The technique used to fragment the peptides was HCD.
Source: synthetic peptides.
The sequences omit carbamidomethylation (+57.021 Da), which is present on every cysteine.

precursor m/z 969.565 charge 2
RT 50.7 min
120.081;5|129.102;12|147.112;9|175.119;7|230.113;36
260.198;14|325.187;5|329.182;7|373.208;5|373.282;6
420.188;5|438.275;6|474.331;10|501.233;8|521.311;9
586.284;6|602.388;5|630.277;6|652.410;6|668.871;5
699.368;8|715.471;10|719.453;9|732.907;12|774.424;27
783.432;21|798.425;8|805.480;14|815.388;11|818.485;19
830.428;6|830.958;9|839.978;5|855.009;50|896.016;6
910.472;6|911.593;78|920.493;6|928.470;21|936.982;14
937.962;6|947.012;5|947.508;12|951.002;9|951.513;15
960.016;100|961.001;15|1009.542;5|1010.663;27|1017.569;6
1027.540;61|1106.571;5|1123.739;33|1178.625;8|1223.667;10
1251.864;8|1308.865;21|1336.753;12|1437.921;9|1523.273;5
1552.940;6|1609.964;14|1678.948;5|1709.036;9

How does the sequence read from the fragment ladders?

Precursor: m/z 969.565; charge: 2+; neutral mass: 1937.115 Da.

From a start of water plus a proton (19.018), the y ions read from the C-terminal end:
y1 147.112: +128.094 = K
y2 260.198: +113.086 = L/I
y3 373.282: +113.084 = L/I
y4 474.331: +101.049 = T
y5 602.388: +128.057 = Q
y6 715.471: +113.083 = L/I
y8 911.593: +196.122 = a mass that would fit P + V
y9 1010.663: +99.070 = V
y10 1123.739: +113.076 = L/I
y12 1308.865: +185.126 = a mass that would fit G + K
y13 1437.921: +129.056 = E
y14 1552.940: +115.019 = D
y15 1609.964: +57.024 = G
y16 1709.036: +99.072 = V
Final y -> MH+: 229.09 = a mass that would fit D + N, or Q + T

b ladder as read from the N-terminus, with a proton (1.007) as the base:
b2 230.113: +229.106 = a mass that would fit Q + T
b3 329.182: +99.069 = V
b5 501.233: +172.051 = a mass that would fit D + G
b6 630.277: +129.044 = E
b8 815.388: +185.111 = a mass that would fit G + K
b9 928.470: +113.082 = L/I
b10 1027.540: +99.070 = V
b12 1223.667: +196.127 = a mass that would fit P + V
b13 1336.753: +113.086 = L/I
b(n) 1678.948: +342.195 = a mass that would fit R + W
Subtracting water and the last b ion from MH+: 241.16 = a mass that would fit K + L/I

These steps get as far as (229.106 Da)VGDE(185.111 Da)LV(196.127 Da)LQTLLK, leaving the gaps open. L stands for leucine or isoleucine, which have the same mass.

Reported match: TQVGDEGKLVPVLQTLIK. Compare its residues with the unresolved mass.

229.106: TQ, 229.106 by calculation
185.111: GK, 185.116 by calculation
196.127: PV, 196.121 by calculation
Whole peptide: calculated 1937.120 Da, measured 1937.115.

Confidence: confident
Peak annotations: {"y1": 147.112, "y2": 260.198, "y3": 373.282, "y4": 474.331, "y5": 602.388, "y6": 715.471, "y8": 911.593, "y9": 1010.663, "y10": 1123.739, "y11": 1251.864, "y12": 1308.865, "y13": 1437.921, "y13^2": 719.453, "y14": 1552.940, "y15": 1609.964, "y15^2": 805.480, "y16": 1709.036, "y16^2": 855.009, "b2": 230.113, "b3": 329.182, "b5": 501.233, "b6": 630.277, "b8": 815.388, "b9": 928.470, "b10": 1027.540, "b12": 1223.667, "b13": 1336.753, "b13^2": 668.871, "b14^2": 732.907, "b15^2": 783.432, "b16": 1678.948, "b16^2": 839.978, "y1-H2O": 129.102, "b9-H2O": 910.472, "b10-H2O": 1009.542, "b11-H2O": 1106.571, "b15-H2O^2": 774.424, "b16-H2O^2": 830.958, "int(PVLQ)": 438.275}